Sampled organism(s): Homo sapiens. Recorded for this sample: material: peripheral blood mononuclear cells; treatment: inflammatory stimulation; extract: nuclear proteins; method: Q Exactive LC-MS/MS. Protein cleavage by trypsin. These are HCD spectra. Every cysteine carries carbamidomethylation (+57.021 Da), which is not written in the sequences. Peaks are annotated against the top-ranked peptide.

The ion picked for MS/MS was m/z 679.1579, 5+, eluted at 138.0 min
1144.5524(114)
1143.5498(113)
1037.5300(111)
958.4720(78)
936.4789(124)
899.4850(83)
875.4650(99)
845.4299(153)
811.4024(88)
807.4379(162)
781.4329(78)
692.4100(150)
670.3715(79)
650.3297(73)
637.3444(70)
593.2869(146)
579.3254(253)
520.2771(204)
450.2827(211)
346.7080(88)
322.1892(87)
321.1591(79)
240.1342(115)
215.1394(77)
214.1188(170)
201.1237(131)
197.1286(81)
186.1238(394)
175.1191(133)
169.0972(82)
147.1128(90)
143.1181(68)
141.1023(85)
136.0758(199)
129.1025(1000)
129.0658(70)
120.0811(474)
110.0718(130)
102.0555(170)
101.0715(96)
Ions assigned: {"y1": 147.1128, "y3": 450.2827, "y4": 579.3254, "y5": 692.4100, "y5(2+)": 346.7080, "y6": 807.4379, "y7": 936.4789, "y8": 1037.5300, "b8": 899.4850, "y1-H2O": 129.1025, "b2-NH3": 240.1342, "b2-H2O(2+)": 120.0811, "Q immonium": 101.0715, "E immonium": 102.0555}
Suggested sequence: KQLADETLLKVDLENRCQSLTEDLEFRK
Estimated probability: 90%
Elemental formula: C145H243N41O50S
Bond coverage: 8 of 27
Protein: Lamin-B1 (LMNB1, P20700)
Measured neutral mass: 3390.753 Da
Stretches of unproven order: K1-L8, L9-L20, F26-R27